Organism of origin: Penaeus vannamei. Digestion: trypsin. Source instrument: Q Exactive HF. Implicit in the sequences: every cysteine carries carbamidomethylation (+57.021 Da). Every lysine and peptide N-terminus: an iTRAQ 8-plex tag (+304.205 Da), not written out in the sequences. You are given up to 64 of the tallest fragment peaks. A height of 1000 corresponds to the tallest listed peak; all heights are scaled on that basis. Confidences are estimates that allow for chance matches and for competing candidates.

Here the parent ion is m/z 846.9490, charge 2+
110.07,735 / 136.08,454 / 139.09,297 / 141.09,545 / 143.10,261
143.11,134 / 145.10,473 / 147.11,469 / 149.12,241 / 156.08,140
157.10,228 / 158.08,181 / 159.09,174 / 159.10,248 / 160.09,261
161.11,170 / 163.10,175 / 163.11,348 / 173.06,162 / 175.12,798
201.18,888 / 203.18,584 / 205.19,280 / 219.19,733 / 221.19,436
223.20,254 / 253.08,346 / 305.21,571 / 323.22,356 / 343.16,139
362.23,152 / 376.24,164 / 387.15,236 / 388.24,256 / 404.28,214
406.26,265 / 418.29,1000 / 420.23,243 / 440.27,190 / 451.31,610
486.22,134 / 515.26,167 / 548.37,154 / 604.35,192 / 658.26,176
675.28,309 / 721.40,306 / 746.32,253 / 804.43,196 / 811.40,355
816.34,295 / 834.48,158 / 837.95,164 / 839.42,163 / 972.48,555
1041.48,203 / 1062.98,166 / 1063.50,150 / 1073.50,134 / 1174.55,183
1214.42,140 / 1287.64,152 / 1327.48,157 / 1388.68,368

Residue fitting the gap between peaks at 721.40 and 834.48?
With a residue mass of 113.08, leucine or isoleucine (L/I) matches the gap of 113.08.

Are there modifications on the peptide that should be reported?
The answer is no.

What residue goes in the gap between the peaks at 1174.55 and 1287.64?
For a gap of 113.09, the match is leucine or isoleucine (L/I), with residue mass 113.08.

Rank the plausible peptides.
* TLSDLIAPCQDR, 0.99

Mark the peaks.
y1 = 175.12, y8 = 972.48, y5 = 675.28, b4 = 721.40, b1 = 406.26, y6 = 746.32, y10 = 1174.55, y5-NH3 = 658.26, precursor-H2O++ = 837.95, b5 = 834.48, y11 = 1287.64

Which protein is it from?
Bifunctional coenzyme A synthase (C7M84_021108, A0A3R7LPS6), residues 45 to 56; the same sequence is also encoded elsewhere (other genes: 1).

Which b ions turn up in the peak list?
b1, b4 and b5.